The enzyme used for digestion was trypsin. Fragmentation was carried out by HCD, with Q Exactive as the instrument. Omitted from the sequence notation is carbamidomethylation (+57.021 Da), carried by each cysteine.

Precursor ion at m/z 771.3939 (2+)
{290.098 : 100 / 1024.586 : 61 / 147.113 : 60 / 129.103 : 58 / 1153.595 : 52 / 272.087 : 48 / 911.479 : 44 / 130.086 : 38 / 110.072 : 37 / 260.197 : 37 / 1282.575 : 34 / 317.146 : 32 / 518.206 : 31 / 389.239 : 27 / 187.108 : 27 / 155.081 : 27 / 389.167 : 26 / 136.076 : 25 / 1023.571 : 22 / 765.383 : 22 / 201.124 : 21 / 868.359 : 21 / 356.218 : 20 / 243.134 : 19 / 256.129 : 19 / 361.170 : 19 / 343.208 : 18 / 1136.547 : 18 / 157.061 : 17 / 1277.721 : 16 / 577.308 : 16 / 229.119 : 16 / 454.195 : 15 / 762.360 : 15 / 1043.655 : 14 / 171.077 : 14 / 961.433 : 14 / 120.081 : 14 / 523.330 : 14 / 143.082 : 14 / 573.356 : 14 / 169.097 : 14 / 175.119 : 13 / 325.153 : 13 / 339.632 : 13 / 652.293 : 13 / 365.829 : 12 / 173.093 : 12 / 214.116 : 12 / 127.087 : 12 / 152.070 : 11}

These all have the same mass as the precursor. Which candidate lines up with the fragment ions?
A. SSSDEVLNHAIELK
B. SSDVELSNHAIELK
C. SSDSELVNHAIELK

SSDVELSNHAIELK, labeled B.

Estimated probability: 99%
Identified fragments:
- imm. H, 110.072
- y(1)-H2O, 129.103
- y(1)-NH3, 130.086
- y(1), 147.113
- b(2)-H2O, 157.061
- LS internal, 201.124
- VE internal, 229.119
- EL internal, 243.134
- y(2), 260.197
- b(3)-H2O, 272.087
- b(3), 290.098
- IEL internal, 356.218
- a(4), 361.170
- b(4), 389.167
- y(3), 389.239
- b(5), 518.206
- y(5), 573.356
- y(10) 2+, 577.308
- y(8), 911.479
- y(9), 1024.586
- b(12), 1282.575